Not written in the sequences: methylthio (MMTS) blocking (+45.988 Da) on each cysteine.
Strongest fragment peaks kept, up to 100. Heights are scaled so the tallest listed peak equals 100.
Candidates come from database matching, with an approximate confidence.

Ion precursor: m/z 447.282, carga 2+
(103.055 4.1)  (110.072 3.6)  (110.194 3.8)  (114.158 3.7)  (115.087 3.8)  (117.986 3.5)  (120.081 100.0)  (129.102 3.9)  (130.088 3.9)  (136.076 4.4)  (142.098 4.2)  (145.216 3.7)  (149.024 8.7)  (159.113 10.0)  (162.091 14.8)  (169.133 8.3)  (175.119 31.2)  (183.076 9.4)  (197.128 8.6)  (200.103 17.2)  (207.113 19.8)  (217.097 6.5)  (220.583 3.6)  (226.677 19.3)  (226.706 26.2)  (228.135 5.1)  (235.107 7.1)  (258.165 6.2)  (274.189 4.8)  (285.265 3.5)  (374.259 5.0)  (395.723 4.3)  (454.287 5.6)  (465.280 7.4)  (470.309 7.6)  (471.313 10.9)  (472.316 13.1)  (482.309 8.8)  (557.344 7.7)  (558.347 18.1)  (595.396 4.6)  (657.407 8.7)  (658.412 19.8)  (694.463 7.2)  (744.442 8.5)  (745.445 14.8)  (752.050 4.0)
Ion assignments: y(1) +R 175.119, y(4) +PPL 482.309, y(5) +L 595.396, y(6) +V 694.463, b(2) +AQ 200.103, y(4)-NH3 465.280, b(2)-NH3 183.076
Proposed sequence: AQVLPPLR
Confidence in the match: 99%
Modifications: none
Calculated monoisotopic mass: 892.5494 Da
Source protein: Chaperone Ric-8A (RIC8A, Q9NPQ8)
Order not fixed by the main ion series: A1-Q2, P5-L7

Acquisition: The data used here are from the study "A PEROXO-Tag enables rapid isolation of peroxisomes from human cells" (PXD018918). organism=Homo sapiens. Sample conditions: strain: HEK293T; material: whole-cell lysate; extract: none (whole-cell digest); pool: Control-PEROXO and HA-PEROXO cells combined, high pH fractionated. Proteins were cut into peptides with trypsin. Spectra from Q Exactive HF-X.